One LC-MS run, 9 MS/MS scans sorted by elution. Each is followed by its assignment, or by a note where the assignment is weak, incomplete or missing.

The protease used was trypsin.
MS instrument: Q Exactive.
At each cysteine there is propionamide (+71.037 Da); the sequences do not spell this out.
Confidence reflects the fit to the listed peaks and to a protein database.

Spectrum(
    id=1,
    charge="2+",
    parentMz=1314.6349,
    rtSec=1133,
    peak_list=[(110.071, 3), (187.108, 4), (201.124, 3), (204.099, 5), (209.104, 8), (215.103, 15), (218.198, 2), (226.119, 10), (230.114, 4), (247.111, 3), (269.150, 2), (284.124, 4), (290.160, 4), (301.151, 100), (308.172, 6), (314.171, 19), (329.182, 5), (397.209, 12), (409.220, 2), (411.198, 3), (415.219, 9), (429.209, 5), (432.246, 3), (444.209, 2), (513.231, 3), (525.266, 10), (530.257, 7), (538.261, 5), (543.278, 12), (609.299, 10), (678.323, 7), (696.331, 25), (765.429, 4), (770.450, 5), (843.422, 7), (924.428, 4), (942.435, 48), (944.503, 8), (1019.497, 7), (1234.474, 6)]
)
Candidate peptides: no confident match

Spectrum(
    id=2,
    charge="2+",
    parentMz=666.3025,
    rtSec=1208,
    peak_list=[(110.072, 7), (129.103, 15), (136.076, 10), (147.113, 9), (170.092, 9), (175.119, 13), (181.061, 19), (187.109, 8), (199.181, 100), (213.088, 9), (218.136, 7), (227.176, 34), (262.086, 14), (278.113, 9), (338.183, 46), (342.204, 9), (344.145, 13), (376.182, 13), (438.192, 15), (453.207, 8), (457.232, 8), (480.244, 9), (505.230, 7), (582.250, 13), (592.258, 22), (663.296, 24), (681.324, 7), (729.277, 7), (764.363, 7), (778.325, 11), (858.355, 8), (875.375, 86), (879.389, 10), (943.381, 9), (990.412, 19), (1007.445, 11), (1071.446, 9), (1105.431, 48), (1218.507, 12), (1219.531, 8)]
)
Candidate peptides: unidentified
A peptide near this m/z would explain some peaks: NM[Oxidation]QDM[Oxidation]VEDYR/2 at m/z 666.76, with 175.12 y1; 262.09 b2; 338.18 y2; 453.21 y3; 582.25 y4; 681.32 y5; 943.38 y7; 1071.45 y8

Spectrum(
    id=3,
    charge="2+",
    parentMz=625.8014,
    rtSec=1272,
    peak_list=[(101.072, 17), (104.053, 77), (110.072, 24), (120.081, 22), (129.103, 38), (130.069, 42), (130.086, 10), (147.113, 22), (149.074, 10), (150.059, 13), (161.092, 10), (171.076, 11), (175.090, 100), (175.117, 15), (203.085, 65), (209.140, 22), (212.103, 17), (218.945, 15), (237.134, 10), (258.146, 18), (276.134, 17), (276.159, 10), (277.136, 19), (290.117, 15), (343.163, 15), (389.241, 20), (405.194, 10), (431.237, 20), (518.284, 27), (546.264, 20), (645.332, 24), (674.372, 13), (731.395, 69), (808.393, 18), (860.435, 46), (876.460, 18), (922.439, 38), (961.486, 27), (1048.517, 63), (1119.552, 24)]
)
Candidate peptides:
* NSNCNKEIEK at M+1: fairly high
PTMs: only the fixed ones
Theoretical neutral mass: 1248.5769 Da
Share of listed intensity explained: 19%
Ions assigned: 1048.52 y8; 129.10 y1-H2O; 518.28 y4; 147.11 y1; 389.24 y3; 258.15 y2-H2O; 130.09 y1-NH3; 276.16 y2

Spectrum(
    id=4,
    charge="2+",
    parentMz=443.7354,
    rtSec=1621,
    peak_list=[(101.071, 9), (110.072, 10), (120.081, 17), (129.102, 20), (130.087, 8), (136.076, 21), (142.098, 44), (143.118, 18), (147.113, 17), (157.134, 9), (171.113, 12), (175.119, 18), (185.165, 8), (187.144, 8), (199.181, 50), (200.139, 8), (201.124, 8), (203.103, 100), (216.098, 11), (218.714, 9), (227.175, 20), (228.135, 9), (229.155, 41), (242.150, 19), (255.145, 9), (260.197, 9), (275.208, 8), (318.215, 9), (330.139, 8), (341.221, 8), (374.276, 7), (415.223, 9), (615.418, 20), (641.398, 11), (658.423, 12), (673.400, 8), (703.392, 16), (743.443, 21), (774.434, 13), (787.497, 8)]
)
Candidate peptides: no confident match

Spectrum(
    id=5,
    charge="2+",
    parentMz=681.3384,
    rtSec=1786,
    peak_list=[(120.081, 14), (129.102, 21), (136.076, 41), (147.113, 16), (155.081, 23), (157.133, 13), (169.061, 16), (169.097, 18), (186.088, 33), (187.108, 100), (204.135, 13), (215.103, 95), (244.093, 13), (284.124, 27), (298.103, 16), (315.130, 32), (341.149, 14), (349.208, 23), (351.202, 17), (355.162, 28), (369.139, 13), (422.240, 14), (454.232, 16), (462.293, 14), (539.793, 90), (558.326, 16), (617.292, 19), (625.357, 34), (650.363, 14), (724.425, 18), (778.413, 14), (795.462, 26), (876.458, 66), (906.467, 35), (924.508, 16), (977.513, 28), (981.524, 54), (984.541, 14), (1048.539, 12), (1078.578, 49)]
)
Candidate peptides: no peptide assigned

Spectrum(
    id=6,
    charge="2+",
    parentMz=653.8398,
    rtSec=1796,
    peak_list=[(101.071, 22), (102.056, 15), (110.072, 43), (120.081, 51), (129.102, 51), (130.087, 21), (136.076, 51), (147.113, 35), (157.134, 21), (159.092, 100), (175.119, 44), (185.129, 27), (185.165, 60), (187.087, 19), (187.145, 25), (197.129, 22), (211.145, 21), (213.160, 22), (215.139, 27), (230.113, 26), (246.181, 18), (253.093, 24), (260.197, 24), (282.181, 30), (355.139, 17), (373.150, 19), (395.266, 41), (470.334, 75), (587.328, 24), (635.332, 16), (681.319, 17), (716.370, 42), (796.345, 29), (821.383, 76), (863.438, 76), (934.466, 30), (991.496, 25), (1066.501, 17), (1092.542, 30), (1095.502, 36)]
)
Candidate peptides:
* LTTQFENLANR: fairly high
PTMs: none
Theoretical neutral mass: 1305.6677 Da
Precursor error: -2.0 ppm
Share of listed intensity explained: 29%
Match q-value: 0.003
Ions assigned: 863.44 y7; 120.08 imm. F; 175.12 y1; 716.37 y6; 1092.54 y9; 215.14 b2; 991.50 y8; 187.15 a2; 587.33 y5; 101.07 imm. Q; 197.13 b2-H2O; 102.06 imm. E

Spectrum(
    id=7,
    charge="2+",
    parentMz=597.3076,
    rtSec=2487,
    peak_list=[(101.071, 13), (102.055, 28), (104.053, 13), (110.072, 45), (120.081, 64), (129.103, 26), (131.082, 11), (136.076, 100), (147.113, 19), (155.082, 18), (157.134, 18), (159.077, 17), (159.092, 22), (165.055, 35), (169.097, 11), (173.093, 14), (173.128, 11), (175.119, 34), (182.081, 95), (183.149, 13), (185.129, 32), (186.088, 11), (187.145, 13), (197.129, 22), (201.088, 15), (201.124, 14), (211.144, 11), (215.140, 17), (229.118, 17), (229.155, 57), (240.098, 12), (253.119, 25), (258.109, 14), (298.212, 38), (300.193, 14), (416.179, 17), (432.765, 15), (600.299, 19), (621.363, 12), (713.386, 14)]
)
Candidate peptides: no reliable match

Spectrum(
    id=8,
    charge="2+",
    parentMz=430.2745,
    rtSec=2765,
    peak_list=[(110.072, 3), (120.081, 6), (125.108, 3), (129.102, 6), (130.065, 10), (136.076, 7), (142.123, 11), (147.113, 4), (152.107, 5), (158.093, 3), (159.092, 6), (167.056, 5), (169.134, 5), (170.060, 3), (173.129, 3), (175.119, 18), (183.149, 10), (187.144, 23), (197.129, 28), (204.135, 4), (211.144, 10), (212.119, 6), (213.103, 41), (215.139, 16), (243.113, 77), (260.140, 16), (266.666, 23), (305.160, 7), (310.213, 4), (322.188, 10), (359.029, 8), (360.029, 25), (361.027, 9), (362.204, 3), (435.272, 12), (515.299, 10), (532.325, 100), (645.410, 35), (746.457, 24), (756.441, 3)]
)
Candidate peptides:
* LTLPLFR: high
PTMs: none
Theoretical neutral mass: 858.5327 Da
Precursor error: +2.0 ppm
Share of listed intensity explained: 56%
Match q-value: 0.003
Ions assigned: 532.33 y4; 645.41 y5; 197.13 b2-H2O; 746.46 y6; 187.14 a2; 266.67 y4(2+); 175.12 y1; 215.14 b2; 435.27 y3; 515.30 y4-NH3; 211.14 int(LP); 183.15 int(LP-CO); 322.19 y2; 305.16 y2-NH3; 120.08 imm. F; 310.21 b3-H2O; 158.09 y1-NH3

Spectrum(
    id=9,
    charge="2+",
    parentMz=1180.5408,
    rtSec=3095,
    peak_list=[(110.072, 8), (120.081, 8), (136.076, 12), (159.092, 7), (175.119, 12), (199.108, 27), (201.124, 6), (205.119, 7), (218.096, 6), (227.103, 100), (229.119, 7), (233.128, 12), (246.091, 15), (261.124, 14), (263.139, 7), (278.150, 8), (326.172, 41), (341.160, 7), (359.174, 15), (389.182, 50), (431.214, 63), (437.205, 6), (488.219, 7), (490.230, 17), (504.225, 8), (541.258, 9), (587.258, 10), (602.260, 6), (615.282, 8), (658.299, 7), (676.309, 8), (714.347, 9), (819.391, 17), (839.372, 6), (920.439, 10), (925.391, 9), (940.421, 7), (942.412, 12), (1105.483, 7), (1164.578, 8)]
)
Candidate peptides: none found